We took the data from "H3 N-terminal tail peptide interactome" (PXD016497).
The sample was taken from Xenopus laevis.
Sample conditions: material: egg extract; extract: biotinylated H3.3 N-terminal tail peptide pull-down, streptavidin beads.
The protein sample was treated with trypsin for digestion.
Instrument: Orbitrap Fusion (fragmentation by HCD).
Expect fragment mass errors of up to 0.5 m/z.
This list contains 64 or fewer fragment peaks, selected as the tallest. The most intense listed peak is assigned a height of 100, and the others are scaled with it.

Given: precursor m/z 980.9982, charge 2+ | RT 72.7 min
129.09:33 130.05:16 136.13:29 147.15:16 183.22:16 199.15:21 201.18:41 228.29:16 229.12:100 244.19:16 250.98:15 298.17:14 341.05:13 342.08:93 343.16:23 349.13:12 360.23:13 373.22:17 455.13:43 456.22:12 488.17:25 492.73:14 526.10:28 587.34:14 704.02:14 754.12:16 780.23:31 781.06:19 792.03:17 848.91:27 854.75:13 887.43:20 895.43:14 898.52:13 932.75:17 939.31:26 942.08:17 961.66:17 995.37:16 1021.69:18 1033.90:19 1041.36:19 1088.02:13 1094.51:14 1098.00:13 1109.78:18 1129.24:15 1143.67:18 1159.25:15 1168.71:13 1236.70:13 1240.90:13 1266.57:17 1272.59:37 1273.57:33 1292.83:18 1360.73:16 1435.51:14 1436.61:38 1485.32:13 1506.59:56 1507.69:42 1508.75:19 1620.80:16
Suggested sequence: DLLIAYYDVDYEKNVK
Probability correct: 0.99
PTMs: none
Chemical formula: C91H137N19O29
Backbone bonds with an ion: 10 of 15
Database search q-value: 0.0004
Protein: Protein disulfide-isomerase (pdia3.S, Q7ZWU3)
Location: 256-271
Protein's organism: Xenopus laevis
Neutral mass: 1959.982 Da
Stretches of unproven order: D1-L2, Y7-V9, Y11-E12, N14-V15
Fragment assignments:
  129.09 y1-H2O
  136.13 Imm-Y
  147.15 y1
  201.18 a2
  229.12 b2
  342.08 b3
  360.23 y3
  455.13 b4
  456.22 b4 isotope
  488.17 y4
  526.10 b5
  780.23 y6
  781.06 y6 isotope
  895.43 y7
  1272.59 y10
  1273.57 y10 isotope
  1435.51 y11
  1506.59 y12
  1507.69 y12 isotope